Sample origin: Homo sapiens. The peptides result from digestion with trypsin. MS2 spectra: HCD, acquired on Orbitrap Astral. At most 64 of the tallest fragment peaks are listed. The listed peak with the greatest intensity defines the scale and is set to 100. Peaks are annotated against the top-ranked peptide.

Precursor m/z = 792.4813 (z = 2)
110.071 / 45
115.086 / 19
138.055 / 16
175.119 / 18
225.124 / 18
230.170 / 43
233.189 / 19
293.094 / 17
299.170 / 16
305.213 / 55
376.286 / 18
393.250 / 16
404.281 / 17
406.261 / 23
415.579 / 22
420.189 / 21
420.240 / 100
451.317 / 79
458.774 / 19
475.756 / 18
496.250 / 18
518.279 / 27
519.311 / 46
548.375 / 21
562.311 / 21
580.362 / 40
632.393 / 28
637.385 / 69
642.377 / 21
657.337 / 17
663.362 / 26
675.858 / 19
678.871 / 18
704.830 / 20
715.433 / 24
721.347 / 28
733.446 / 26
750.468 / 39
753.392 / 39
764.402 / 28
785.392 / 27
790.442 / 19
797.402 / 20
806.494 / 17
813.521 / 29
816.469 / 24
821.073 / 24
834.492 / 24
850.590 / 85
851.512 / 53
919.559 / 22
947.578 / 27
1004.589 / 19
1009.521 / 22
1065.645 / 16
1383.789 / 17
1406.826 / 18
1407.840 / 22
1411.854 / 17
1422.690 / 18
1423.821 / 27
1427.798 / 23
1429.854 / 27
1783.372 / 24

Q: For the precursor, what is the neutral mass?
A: The expression (m/z − 1.00728) × 2 evaluates to 1582.948 Da.

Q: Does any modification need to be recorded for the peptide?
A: Yes. Modification list: a TMTpro tag on the N-terminus and a TMTpro tag on K9.

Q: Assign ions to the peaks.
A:
451.317  y1
580.362  y2
637.385  y3
750.468  y4
851.512  y5
1065.645  y7
420.240  b1
519.311  b2
632.393  b3
733.446  b4
834.492  b5
947.578  b6
1004.589  b7
715.433  b4-H2O
816.469  b5-H2O
806.494  a5
305.213  tag ion

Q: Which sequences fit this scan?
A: [+304.2071]-DVLTTIGEK[+304.2071] [99%]

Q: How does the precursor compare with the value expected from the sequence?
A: The m/z calculates to 792.4786, so the error is +3.4 ppm.

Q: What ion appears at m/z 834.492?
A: m/z 834.492 is identified as b5, representing the first 5 residues (DVLTT), charge 1+.